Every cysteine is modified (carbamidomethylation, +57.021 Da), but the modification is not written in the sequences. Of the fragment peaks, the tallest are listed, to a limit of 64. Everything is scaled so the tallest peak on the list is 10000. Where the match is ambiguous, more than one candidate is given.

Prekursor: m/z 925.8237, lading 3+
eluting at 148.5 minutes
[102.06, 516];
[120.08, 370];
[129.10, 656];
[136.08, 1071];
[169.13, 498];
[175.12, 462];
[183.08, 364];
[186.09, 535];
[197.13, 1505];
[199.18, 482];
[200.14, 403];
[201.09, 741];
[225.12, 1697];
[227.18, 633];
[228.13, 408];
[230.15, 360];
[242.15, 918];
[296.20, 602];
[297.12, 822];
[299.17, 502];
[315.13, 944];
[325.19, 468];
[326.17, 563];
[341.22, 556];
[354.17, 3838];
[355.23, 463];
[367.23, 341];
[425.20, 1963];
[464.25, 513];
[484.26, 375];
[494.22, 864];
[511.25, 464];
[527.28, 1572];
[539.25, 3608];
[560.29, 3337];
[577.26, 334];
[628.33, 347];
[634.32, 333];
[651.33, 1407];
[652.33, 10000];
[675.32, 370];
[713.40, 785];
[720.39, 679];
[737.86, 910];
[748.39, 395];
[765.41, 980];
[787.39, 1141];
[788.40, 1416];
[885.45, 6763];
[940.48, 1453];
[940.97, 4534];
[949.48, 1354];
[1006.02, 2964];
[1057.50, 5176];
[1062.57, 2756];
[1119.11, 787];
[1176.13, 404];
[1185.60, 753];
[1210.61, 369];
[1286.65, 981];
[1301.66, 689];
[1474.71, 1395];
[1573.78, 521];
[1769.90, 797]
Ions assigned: y1 +R at 175.12, y4 +HFT at 560.29, y5 +D at 675.32, y6 +I at 788.40, y9 +PGD at 1057.50, y10 +K at 1185.60, y11 +T at 1286.65, y13 +GM at 1474.71, y13^2 at 737.86, y14 +V at 1573.78, y14^2 at 787.39, y16 +PV at 1769.90, y16^2 at 885.45, b2 +EA at 201.09, b2-H2O at 183.08, a1 at 102.06, int(PVV) at 296.20, int(ANL) at 299.17, int(NLL) at 341.22, int(PVVGM) at 484.26, immonium F at 120.08
Peptide call: EAQANLLIH(+15.99)PVVGMTKPGDIDHFTR
Confidence in the match: more likely than not, 70%
Next best: none found
Neutral mass: 2774.449 Da

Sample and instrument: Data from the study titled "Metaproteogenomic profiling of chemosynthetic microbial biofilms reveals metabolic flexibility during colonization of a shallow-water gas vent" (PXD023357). Peptides were generated by digestion with trypsin.